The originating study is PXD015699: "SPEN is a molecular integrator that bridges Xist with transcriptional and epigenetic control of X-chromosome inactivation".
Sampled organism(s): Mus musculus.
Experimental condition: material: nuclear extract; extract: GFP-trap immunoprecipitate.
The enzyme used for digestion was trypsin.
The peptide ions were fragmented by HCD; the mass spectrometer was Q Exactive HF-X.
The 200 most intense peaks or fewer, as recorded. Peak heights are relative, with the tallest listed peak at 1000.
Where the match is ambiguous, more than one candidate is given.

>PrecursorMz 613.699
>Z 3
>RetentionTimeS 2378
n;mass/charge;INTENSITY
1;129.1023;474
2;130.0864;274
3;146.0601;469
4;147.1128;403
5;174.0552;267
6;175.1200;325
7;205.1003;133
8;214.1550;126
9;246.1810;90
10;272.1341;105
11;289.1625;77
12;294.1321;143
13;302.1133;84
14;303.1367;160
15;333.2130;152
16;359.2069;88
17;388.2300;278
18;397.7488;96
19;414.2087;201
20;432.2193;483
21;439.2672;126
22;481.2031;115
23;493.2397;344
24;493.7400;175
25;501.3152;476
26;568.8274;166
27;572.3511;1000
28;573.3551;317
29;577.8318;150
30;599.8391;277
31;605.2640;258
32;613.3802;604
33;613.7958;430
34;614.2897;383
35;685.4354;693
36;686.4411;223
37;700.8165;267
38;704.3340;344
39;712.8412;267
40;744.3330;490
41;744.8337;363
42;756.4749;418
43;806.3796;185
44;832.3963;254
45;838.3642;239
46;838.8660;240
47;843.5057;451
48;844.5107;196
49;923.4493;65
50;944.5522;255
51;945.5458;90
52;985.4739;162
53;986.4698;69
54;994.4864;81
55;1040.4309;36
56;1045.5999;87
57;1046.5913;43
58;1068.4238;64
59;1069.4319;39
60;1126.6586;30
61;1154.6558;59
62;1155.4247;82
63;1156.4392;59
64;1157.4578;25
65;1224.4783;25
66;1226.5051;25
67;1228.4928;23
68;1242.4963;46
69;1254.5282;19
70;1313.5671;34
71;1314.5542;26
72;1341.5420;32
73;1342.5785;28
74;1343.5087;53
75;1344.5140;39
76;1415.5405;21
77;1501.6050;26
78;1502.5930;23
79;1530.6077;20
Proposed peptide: VLRKEPATTSALALVNR (prob. 0.99)
Modified residues: none
Molecular formula: C80H143N25O24
Theoretical neutral mass: 1838.0738 Da
Backbone bonds with an ion: 10 of 16
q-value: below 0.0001
Protein match: Aurora kinase B (Aurkb, O70126)
Protein positions: 28-44
Residues whose order the peaks leave open: V1-A7
Marked peaks: 572.35 -> y5, 685.44 -> y6, 501.32 -> y4, 843.51 -> y8, 756.47 -> y7, 175.12 -> y1, 573.36 -> y5 13C, 388.23 -> y3, 944.55 -> y9, 686.44 -> y6 13C, 844.51 -> y8 13C, 568.83 -> b11-H2O++, 577.83 -> b11++, 439.27 -> b8-H2O++, 272.13 -> y2-NH3, 397.75 -> b7++, 1045.60 -> y10, 289.16 -> y2, 1154.66 -> b11, 1126.66 -> a11